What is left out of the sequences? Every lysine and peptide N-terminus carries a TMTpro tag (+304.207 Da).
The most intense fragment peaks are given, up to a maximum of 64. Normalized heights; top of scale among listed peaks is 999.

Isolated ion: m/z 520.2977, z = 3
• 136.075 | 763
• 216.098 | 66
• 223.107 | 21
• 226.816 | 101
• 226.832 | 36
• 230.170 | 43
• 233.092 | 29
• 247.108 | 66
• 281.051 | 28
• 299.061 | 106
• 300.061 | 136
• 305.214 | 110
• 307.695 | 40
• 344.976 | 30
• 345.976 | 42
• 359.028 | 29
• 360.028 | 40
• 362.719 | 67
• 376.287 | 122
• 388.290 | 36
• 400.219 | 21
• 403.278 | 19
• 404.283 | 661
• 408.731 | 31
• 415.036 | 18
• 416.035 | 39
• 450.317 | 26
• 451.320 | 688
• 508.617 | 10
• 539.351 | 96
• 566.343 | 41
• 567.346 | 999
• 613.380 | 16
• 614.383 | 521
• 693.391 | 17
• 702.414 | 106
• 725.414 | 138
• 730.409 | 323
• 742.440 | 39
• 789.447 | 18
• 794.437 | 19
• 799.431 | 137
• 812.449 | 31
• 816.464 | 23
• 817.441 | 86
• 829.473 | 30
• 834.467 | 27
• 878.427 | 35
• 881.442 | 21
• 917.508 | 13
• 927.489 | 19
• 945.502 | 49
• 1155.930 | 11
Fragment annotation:
451.320  y1 +K
614.383  y2 +Y
307.695  y2^2
742.440  y3 +Q
829.473  y4 +S
404.283  b1 +V
567.346  b2 +Y
730.409  b3 +Y
817.441  b4 +S
945.502  b5 +Q
725.414  y3-17
812.449  y4-17
799.431  b4-18
927.489  b5-18
376.287  a1
539.351  a2
702.414  a3
789.447  a4
917.508  a5
216.098  int SQ
136.075  imm. Y
305.214  tag ion
Best candidate: VYYSQYK
Confidence: confident
Elemental formula: C62[13C]14H113N11[15N]4O19; Theoretical neutral mass: 1557.8688 Da; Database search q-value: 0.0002; Taxon: Bdellovibrio bacteriovorus; Residues whose order the peaks leave open: none

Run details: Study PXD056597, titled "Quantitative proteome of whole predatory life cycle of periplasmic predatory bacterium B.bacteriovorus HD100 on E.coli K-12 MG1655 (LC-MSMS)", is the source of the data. Sample: Bdellovibrio bacteriovorus HD100. Recorded for this sample: strain: HD100 and K-12 MG1655; material: cell pellet; genotype: wild type; medium: Ca/HEPES buffer. Cleaved with trypsin. The data come from Orbitrap Fusion Lumos.